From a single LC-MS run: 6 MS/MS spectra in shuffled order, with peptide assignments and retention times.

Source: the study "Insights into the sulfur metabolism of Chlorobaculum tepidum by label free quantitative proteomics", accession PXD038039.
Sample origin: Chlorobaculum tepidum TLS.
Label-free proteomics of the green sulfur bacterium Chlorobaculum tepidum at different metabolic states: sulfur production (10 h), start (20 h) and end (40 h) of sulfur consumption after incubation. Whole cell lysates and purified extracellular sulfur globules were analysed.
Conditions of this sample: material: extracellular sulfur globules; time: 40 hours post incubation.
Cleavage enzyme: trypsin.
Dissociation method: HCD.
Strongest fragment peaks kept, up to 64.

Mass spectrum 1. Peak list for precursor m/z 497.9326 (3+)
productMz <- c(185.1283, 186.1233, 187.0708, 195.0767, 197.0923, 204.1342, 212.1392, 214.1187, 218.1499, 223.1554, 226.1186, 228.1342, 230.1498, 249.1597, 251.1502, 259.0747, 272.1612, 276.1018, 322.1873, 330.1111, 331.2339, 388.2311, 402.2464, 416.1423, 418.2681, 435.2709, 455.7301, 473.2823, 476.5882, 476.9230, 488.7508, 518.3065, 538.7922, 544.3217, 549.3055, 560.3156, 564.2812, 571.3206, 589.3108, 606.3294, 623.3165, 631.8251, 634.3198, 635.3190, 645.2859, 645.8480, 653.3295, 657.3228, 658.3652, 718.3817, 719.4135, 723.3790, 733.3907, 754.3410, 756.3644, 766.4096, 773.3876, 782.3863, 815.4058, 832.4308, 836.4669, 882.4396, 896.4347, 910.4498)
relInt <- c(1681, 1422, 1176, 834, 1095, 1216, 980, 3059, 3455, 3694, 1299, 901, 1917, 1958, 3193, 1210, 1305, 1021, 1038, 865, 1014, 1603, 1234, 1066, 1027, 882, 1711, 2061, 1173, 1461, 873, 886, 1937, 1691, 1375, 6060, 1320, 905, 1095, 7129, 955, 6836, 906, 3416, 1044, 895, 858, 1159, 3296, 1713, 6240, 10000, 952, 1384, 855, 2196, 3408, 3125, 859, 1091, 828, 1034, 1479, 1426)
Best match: TKADNDKLGMSLAK
Assignment confidence: firm
What each peak is: 218.1499 y(2), 331.2339 y(3), 418.2681 y(4), 549.3055 y(5), 606.3294 y(6), 719.4135 y(7), 538.7922 y(10)²⁺, 631.8251 y(12)²⁺, 230.1498 b(2), 645.2859 b(6), 773.3876 b(7), 623.3165 y(12)-NH3²⁺, 212.1392 b(2)-H2O, 276.1018 int GMS, 416.1423 int ADND
Probably co-isolated: TGIYSAGAVR, 2+, precursor 497.77. Ions: 272.1612 b(3), 402.2464 y(4), 473.2823 y(5), 560.3156 y(6), 723.3790 y(7), 836.4669 y(8)
Recorded at 30.1 min

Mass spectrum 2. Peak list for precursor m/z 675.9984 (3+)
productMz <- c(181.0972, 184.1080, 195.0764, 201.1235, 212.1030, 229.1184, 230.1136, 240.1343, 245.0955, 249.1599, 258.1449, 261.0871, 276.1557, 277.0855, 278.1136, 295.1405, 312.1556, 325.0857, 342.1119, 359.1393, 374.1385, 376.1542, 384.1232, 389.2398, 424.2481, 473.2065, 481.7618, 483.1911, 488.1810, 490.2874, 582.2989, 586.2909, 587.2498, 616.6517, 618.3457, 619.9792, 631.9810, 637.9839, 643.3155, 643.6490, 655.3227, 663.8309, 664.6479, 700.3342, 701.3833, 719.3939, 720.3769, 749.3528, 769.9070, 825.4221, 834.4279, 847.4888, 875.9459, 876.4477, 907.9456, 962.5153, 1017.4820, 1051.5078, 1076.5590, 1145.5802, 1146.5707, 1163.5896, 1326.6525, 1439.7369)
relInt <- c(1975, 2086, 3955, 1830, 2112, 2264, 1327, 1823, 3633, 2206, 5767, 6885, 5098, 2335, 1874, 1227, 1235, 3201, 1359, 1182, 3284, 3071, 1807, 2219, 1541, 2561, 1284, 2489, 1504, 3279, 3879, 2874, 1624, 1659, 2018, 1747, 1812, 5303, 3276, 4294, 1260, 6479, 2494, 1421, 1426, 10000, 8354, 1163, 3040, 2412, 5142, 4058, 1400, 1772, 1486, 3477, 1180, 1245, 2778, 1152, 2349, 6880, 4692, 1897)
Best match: NPM[+15.9949]EVLYSNDKTQTLEK
Assignment confidence: firm
What each peak is: 276.1557 y(2), 389.2398 y(3), 490.2874 y(4), 618.3457 y(5), 719.3939 y(6), 847.4888 y(7), 424.2481 y(7)²⁺, 962.5153 y(8), 481.7618 y(8)²⁺, 1076.5590 y(9), 1163.5896 y(10), 582.2989 y(10)²⁺, 1326.6525 y(11), 663.8309 y(11)²⁺, 1439.7369 y(12), 720.3769 y(12)²⁺, 769.9070 y(13)²⁺, 834.4279 y(14)²⁺, 907.9456 y(15)²⁺, 637.9839 y(16)³⁺, 212.1030 b(2), 359.1393 b(3), 488.1810 b(4), 587.2498 b(5), 700.3342 b(6), 258.1449 y(2)-H2O, 701.3833 y(6)-H2O, 1145.5802 y(10)-H2O, 1146.5707 y(10)-NH3, 655.3227 y(11)-NH3²⁺, 825.4221 y(14)-H2O²⁺, 875.9459 y(15)-CH4SO²⁺, 195.0764 b(2)-NH3, 295.1405 b(3)-CH4SO, 342.1119 b(3)-NH3, 184.1080 a(2), 201.1235 int EV-CO, 229.1184 int EV, 230.1136 int TQ, 245.0955 int PM[+15.9949], 277.0855 int M[+15.9949]E, 374.1385 int PM[+15.9949]E, 376.1542 int M[+15.9949]EV, 473.2065 int PM[+15.9949]EV, 586.2909 int PM[+15.9949]EVL, 749.3528 int PM[+15.9949]EVLY, 876.4477 y(15)-CH4SO²⁺ isotope
Recorded at 31.5 min

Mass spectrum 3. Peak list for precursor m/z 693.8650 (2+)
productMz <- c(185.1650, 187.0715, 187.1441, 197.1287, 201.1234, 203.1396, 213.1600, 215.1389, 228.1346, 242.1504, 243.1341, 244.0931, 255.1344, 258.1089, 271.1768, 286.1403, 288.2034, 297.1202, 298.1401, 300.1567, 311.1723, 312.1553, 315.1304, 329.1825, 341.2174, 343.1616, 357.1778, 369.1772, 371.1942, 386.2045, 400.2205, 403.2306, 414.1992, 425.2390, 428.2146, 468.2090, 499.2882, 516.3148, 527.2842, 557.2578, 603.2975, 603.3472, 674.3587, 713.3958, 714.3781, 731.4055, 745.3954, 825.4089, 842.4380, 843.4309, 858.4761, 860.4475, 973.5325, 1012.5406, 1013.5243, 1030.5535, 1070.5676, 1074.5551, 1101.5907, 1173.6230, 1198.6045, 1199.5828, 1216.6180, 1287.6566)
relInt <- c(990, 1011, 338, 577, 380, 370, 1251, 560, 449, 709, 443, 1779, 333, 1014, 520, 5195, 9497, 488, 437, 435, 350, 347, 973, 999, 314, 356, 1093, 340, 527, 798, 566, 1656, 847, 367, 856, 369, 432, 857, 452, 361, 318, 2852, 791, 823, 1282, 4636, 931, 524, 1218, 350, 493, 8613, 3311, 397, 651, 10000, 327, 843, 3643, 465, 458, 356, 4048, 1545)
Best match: VADAGLEQSIDLR
Assignment confidence: firm
What each peak is: 288.2034 y(2), 403.2306 y(3), 516.3148 y(4), 603.3472 y(5), 731.4055 y(6), 860.4475 y(7), 973.5325 y(8), 1030.5535 y(9), 1101.5907 y(10), 1216.6180 y(11), 1287.6566 y(12), 286.1403 b(3), 357.1778 b(4), 414.1992 b(5), 527.2842 b(6), 271.1768 y(2)-NH3, 386.2045 y(3)-NH3, 499.2882 y(4)-NH3, 713.3958 y(6)-H2O, 714.3781 y(6)-NH3, 842.4380 y(7)-H2O, 1012.5406 y(9)-H2O, 1013.5243 y(9)-NH3, 1198.6045 y(11)-H2O, 1199.5828 y(11)-NH3, 329.1825 a(4), 187.0715 int AD, 201.1234 int SI, 215.1389 int LE-CO, 242.1504 int AGL, 243.1341 int LE, 244.0931 int DAG, 258.1089 int EQ, 300.1567 int GLE, 315.1304 int ADAG, 371.1942 int LEQ, 428.2146 int GLEQ
Probably co-isolated: VLVSELAGQSNIR, 2+, precursor 693.39. Ions: 213.1600 b(2), 674.3587 y(6), 745.3954 y(7), 858.4761 y(8), 1074.5551 y(10), 1173.6230 y(11)
Recorded at 37.7 min

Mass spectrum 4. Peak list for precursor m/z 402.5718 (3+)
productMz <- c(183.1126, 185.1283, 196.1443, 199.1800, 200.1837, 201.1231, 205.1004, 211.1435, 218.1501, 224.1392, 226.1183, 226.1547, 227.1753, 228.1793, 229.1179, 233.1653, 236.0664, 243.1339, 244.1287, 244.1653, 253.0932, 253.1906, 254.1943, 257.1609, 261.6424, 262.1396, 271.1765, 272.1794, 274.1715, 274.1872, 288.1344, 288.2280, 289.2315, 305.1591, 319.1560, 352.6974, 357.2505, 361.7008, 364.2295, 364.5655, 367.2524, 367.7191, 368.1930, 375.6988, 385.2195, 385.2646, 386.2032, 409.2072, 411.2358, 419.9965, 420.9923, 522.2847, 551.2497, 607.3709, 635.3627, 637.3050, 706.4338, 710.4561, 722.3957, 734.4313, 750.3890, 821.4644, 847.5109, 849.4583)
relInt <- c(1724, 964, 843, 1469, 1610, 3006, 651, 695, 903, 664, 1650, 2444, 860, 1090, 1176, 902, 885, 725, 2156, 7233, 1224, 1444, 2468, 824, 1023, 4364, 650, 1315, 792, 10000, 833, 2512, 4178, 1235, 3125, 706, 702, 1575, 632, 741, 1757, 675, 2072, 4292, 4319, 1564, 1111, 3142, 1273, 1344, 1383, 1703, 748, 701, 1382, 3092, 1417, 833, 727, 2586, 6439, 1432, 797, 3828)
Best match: DHRVELVLPK
Assignment confidence: firm
What each peak is: 244.1653 y(2), 357.2505 y(3), 364.2295 y(9)³⁺, 253.0932 b(2), 205.1004 b(3)²⁺, 637.3050 b(5), 319.1560 b(5)²⁺, 750.3890 b(6), 375.6988 b(6)²⁺, 849.4583 b(7), 226.1547 y(2)-H2O, 722.3957 a(6), 821.4644 a(7), 385.2195 int RVE, 364.5655 y(9)³⁺ isotope
Recorded at 36.2 min

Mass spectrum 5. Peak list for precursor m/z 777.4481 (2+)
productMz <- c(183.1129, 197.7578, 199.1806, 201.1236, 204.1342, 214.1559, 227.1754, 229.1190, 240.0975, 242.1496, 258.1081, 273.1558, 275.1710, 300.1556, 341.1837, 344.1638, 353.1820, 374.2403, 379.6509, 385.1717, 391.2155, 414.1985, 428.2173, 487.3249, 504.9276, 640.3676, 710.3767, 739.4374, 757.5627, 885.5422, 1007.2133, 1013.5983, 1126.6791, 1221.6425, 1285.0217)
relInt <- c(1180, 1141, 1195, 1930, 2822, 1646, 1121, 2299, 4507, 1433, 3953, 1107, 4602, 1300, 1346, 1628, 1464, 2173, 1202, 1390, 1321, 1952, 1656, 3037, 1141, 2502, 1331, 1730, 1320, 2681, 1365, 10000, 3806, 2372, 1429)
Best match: AVEQLGAGDILLVAGK
Assignment confidence: firm
What each peak is: 204.1342 y(2), 275.1710 y(3), 374.2403 y(4), 487.3249 y(5), 885.5422 y(9), 1013.5983 y(11), 1126.6791 y(12), 300.1556 b(3), 428.2173 b(4), 199.1806 int IL-CO, 201.1236 int VE-CO, 214.1559 int QL-CO, 227.1754 int IL, 229.1190 int VE, 240.0975 int EQ-H2O, 242.1496 int QL, 258.1081 int EQ
Recorded at 45.4 min

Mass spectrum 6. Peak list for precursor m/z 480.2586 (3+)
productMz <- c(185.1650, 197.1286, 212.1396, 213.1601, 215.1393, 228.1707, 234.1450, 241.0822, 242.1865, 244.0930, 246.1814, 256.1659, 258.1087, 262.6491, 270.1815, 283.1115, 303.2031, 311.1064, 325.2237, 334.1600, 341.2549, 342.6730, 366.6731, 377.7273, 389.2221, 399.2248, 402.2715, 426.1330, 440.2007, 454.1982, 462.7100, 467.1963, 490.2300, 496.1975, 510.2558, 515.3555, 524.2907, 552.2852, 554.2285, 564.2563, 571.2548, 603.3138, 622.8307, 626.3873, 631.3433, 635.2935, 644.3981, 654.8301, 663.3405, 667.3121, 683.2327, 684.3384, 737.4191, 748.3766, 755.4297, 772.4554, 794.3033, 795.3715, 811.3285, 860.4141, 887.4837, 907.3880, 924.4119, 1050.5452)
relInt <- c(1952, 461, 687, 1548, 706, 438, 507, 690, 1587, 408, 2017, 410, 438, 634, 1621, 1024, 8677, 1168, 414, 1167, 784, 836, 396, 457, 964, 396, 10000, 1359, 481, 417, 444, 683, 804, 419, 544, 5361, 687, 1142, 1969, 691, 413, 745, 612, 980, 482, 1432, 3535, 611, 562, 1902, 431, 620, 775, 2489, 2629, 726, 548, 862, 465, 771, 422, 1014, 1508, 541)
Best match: LKM[+15.9949]YDQEIVGVK
Assignment confidence: firm
What each peak is: 246.1814 y(2), 303.2031 y(3), 402.2715 y(4), 515.3555 y(5), 644.3981 y(6), 772.4554 y(7), 887.4837 y(8), 1050.5452 y(9), 663.3405 y(11)²⁺, 242.1865 b(2), 389.2221 b(3), 552.2852 b(4), 667.3121 b(5), 334.1600 b(5)²⁺, 795.3715 b(6), 924.4119 b(7), 462.7100 b(7)²⁺, 228.1707 y(2)-H2O, 626.3873 y(6)-H2O, 755.4297 y(7)-NH3, 377.7273 y(7)-H2O²⁺, 631.3433 y(11)-CH4SO²⁺, 654.8301 y(11)-NH3²⁺, 325.2237 b(3)-CH4SO, 603.3138 b(5)-CH4SO, 860.4141 b(7)-CH4SO, 907.3880 b(7)-NH3, 454.1982 b(7)-NH3²⁺, 524.2907 a(4), 185.1650 int IV-CO, 213.1601 int IV, 244.0930 int DQ, 256.1659 int VGV, 258.1087 int QE, 270.1815 int IVG, 283.1115 int M[+15.9949]Y-CO, 311.1064 int M[+15.9949]Y, 399.2248 int EIVG, 426.1330 int M[+15.9949]YD, 554.2285 int KM[+15.9949]YD
Recorded at 32.7 min